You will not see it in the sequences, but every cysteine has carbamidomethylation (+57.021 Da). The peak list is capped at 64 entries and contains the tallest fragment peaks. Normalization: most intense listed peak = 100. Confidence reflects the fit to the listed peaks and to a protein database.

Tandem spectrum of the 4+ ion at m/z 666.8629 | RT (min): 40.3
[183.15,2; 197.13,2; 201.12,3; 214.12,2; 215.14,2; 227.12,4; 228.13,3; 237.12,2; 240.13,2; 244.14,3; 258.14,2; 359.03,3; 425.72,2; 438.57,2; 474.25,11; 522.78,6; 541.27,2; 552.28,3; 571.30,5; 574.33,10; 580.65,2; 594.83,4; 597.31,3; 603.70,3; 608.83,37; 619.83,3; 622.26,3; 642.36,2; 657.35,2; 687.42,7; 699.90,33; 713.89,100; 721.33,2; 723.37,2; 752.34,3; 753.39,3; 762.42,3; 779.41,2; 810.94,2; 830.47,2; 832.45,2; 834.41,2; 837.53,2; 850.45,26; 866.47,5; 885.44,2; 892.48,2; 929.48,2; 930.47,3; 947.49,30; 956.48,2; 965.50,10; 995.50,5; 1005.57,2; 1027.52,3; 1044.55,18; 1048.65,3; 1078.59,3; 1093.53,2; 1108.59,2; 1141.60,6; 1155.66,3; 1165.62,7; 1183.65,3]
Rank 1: SRPPEERPPGLPLPPPPPSSSAVFR [fairly confident]
Calculated monoisotopic mass: 2663.4184 Da; Backbone bonds with an ion: 10 of 24; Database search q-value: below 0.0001; Protein's organism: Homo sapiens; Neutral mass: 2663.422 Da; Order taken from the database: S1-R2, P3-G10, S19-R25
Ions assigned:
[183.15,2 [?]; 197.13,2 [?]; 201.12,3 [?]; 214.12,2 [?]; 215.14,2 [?]; 227.12,4 [b2-17]; 228.13,3 [?]; 237.12,2 [?]; 240.13,2 [int(SAV-18)]; 244.14,3 [b2]; 258.14,2 [int(SAV)]; 359.03,3 [?]; 425.72,2 [y8(2+)]; 438.57,2 [b12(3+)]; 474.25,11 [y9(2+)]; 522.78,6 [y10(2+)]; 541.27,2 [?]; 552.28,3 [b10(2+)]; 571.30,5 [y11(2+)]; 574.33,10 [?]; 580.65,2 [?]; 594.83,4 [?]; 597.31,3 [?]; 603.70,3 [?]; 608.83,37 [b11(2+)]; 619.83,3 [y12(2+)]; 622.26,3 [?]; 642.36,2 [?]; 657.35,2 [b12(2+)]; 687.42,7 [?]; 699.90,33 [?]; 713.89,100 [b13(2+)]; 721.33,2 [?]; 723.37,2 [?]; 752.34,3 [?]; 753.39,3 [y7]; 762.42,3 [b14(2+)]; 779.41,2 [?]; 810.94,2 [b15(2+)]; 830.47,2 [?]; 832.45,2 [?]; 834.41,2 [b7-18]; 837.53,2 [?]; 850.45,26 [y8]; 866.47,5 [?]; 885.44,2 [?]; 892.48,2 [?]; 929.48,2 [y9-18]; 930.47,3 [y9-17]; 947.49,30 [y9]; 956.48,2 [?]; 965.50,10 [?]; 995.50,5 [?]; 1005.57,2 [?]; 1027.52,3 [y10-17]; 1044.55,18 [y10]; 1048.65,3 [?]; 1078.59,3 [?]; 1093.53,2 [?]; 1108.59,2 [?]; 1141.60,6 [y11]; 1155.66,3 [?]; 1165.62,7 [?]; 1183.65,3 [?]]

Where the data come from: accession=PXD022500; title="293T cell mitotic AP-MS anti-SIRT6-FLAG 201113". Source species: Homo sapiens. Sample conditions: strain: HEK293T; material: cells; treatment: paclitaxel (mitotic arrest); time: mitosis; medium: DMEM with 10% fetal bovine serum; extract: anti-FLAG immunoprecipitation, in-gel digest. The protease used was trypsin. Mass spectrometer Q Exactive HF, fragmentation HCD.